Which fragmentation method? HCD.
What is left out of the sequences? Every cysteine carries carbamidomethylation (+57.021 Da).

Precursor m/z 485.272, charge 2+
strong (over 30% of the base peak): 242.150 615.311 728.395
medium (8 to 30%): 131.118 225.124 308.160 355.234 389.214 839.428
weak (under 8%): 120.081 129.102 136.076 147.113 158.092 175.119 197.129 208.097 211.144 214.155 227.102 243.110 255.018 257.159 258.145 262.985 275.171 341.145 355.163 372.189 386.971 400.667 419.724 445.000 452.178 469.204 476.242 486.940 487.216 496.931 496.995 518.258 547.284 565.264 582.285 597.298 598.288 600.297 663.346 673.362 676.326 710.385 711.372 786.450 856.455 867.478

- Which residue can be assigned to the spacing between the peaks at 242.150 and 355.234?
  The residue matching the gap of 113.084 is leucine or isoleucine (L/I), residue mass 113.084.

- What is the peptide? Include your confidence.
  {"LQLPENQK": "99%"}

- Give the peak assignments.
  {"615.311": "y5", "242.150": "b2", "728.395": "y6", "225.124": "b2-NH3", "389.214": "y3", "839.428": "y7-NH3", "355.234": "b3", "308.160": "y5²⁺", "710.385": "y6-H2O", "711.372": "y6-NH3", "598.288": "y5-NH3", "214.155": "a2", "469.204": "PENQ internal", "419.724": "y7-H2O²⁺", "518.258": "y4", "129.102": "y1-H2O", "341.145": "PEN internal", "597.298": "y5-H2O", "372.189": "y3-NH3", "275.171": "y2", "856.455": "y7", "227.102": "PE internal", "258.145": "y2-NH3", "147.113": "y1", "257.159": "y2-H2O", "211.144": "LP internal", "243.110": "NQ internal"}